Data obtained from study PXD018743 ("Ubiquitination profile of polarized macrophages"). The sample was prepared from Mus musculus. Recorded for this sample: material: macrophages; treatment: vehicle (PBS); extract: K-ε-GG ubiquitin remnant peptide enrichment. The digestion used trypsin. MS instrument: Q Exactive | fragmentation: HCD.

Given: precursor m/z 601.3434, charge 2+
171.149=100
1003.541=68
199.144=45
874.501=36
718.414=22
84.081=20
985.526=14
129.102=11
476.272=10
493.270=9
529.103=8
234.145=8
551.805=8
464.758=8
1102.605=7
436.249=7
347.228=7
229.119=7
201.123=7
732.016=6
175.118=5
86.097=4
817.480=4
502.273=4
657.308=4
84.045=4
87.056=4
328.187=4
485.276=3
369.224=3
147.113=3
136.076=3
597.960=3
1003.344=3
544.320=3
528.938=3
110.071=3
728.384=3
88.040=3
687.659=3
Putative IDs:
1. VVEGVK[GG]ELSK (prob. 0.99)
Modifications: a diglycine remnant of ubiquitin on K6; Molecular formula: C52H92N14O18; Calculated monoisotopic mass: 1200.6714 Da; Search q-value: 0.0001; From protein: DNA-directed RNA polymerase II subunit RPB1 (Polr2a, P08775); Location: 1009-1018; Species: Mus musculus; Order taken from the database: none
Peak assignments: 84.045 (imm. E-H2O), 84.081 (imm. K-NH3), 86.097 (imm. L/I), 129.102 (y1-H2O), 147.113 (y1), 171.149 (a2), 199.144 (b2), 201.123 (LS internal), 229.119 (VE internal), 234.145 (y2), 328.187 (b3), 347.228 (y3), 476.272 (y4), 493.270 (y8-H2O++), 502.273 (y8++), 551.805 (y9++), 718.414 (y5), 817.480 (y6), 874.501 (y7), 985.526 (y8-H2O), 1003.541 (y8), 1102.605 (y9)